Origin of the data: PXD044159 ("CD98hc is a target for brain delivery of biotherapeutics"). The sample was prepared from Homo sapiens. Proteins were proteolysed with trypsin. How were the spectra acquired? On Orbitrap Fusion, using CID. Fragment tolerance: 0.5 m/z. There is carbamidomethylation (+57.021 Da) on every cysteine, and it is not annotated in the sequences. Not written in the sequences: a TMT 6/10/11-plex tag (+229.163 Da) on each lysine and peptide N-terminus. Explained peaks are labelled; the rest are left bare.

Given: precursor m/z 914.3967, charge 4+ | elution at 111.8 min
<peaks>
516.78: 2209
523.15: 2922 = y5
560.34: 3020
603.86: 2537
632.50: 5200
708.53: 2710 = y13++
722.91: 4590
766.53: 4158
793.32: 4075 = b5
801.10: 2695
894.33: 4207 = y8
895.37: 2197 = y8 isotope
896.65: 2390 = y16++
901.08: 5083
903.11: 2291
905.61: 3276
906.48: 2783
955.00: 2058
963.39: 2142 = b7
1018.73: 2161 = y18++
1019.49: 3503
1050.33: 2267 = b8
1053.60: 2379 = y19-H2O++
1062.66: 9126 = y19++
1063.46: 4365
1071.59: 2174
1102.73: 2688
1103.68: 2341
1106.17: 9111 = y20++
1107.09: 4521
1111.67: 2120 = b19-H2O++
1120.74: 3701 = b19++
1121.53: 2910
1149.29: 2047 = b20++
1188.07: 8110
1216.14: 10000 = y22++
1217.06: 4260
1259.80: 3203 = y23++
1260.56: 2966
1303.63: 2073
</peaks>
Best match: ATEDFLGSSSGYSSEDDYVGYSDVDQQSSSSR, 0.90
PTMs: only the fixed ones | Chemical formula: C149[13C]4H225N38[15N]O65 | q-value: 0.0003 | Order taken from the database: A1-F5, L6-G7, G11-Y12, E15-D16, D17-V19, Y21-V24, D25-Q27, S28-R32